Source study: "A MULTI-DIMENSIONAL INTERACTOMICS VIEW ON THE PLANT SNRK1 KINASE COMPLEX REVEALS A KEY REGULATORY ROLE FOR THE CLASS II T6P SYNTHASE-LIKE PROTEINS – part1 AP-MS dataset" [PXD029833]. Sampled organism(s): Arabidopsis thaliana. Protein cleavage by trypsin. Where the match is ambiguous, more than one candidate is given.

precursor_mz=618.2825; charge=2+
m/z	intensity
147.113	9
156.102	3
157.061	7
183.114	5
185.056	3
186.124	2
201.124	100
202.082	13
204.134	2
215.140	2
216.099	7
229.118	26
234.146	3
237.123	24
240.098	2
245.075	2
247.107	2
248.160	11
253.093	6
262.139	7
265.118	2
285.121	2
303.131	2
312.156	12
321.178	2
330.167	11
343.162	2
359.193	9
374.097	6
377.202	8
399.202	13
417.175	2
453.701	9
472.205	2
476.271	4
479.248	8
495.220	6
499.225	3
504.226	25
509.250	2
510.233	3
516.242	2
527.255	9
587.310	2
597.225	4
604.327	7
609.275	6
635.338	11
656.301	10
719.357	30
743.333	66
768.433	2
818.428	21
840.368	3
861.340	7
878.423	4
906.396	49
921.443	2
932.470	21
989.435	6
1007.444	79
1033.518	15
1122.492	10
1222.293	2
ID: DITYSEQHDK
Confidence: 99%
Calculated monoisotopic mass: 1234.5466 Da; Share of listed intensity explained: 65%; Cleavages seen: 8 of 9; Residues whose order the peaks leave open: D1-I2
Fragment ions:
ion	m/z
y1	147.113
a2	201.124
int. IT	215.140
b2	229.118
int. TY-CO	237.123
int. TY-H2O	247.107
int. HD	253.093
y2	262.139
int. TY	265.118
b3-H2O	312.156
b3	330.167
y3	399.202
y7^2	453.701
y8-H2O^2	495.220
y8^2	504.226
y4-H2O	509.250
y4-NH3	510.233
y4	527.255
p-H2O^2	609.275
y5	656.301
y6	743.333
y7	906.396
y8-H2O	989.435
y8	1007.444
Apparently also in the isolation window: SNTNVDQVETK (2+, m/z 617.79): b2 202.082, y2 248.160, b3 303.131, y3 377.202, b4 417.175, y4 476.271, b5 516.242, y5 604.327, y6 719.357, y7 818.428, y8 932.470, y9 1033.518